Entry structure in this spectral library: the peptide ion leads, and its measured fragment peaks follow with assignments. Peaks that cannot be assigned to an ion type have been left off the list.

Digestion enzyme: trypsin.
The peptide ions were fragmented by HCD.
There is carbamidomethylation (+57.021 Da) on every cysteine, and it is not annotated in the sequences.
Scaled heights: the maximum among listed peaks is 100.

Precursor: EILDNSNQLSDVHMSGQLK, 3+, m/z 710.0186
215.139,100% [a_2]  1101.538,40% [y_10]  199.181,35% [internal-IL-CO]  663.342,32% [y_6]  243.134,28% [b_2]
800.413,24% [y_7]  1214.619,18% [y_11]  227.176,14% [internal-IL]  532.313,14% [y_5]  1014.500,12% [y_9]
229.119,11% [internal-LD]  899.474,11% [y_8]  230.078,11% [internal-DN]  201.124,10% [internal-LS]  728.872,10% [y_13++]
551.274,10% [y_10++]  260.197,9% [y_2]  225.124,9% [b_2-H2O]  607.820,9% [y_11++]  820.891,8% [y_15-NH3++]
733.355,8% [b_13++]  878.406,7% [y_16-NH3++]  202.083,7% [internal-NS]  943.445,7% [y_17++]  343.162,7% [internal-LDN]
772.377,7% [y_14++]  400.708,7% [y_7++]  450.247,7% [y_8++]  886.920,6% [y_16++]
Confidence in the match: secure

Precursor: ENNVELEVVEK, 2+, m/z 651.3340
845.462,100% [y_7]  340.127,61% [b_3-H2O]  244.092,46% [b_2]  716.427,44% [y_6]  226.083,41% [b_2-H2O]
147.113,39% [y_1]  375.221,35% [y_3]  358.139,29% [b_3]  276.156,24% [y_2]  474.296,24% [y_4]
681.320,23% [b_6-H2O]  603.335,23% [y_5]  827.453,22% [y_7-H2O]  944.534,21% [y_8]  258.146,20% [y_2-H2O]
216.098,19% [a_2]  342.204,19% [internal-VEL]  1058.566,16% [y_9]  471.248,16% [internal-VELE]  439.196,12% [b_4-H2O]
Confidence in the match: secure